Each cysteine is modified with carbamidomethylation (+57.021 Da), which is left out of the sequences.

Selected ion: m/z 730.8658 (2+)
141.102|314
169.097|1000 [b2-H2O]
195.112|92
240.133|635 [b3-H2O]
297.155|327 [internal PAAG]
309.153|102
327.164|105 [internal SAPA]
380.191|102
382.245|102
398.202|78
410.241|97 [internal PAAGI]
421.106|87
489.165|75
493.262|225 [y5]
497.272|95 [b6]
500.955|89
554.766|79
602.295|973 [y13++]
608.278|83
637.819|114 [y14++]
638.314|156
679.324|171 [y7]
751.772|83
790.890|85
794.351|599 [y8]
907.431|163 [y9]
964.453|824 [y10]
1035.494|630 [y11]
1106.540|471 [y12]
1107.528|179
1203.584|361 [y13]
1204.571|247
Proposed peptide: VSAPAAGIDADSTASK [0.99]
Mass error: +1.1 ppm
Intensity explained: 78%
Cleavages seen: 9 of 15
Order not shown by the fragments: V1-S2, A10-D11, S12-K16

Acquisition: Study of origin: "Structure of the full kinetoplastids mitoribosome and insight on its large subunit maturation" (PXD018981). The study covers Leishmania tarentolae and Trypanosoma cruzi cruzi. The peptides come from proteins digested with trypsin. Instrument: Q Exactive.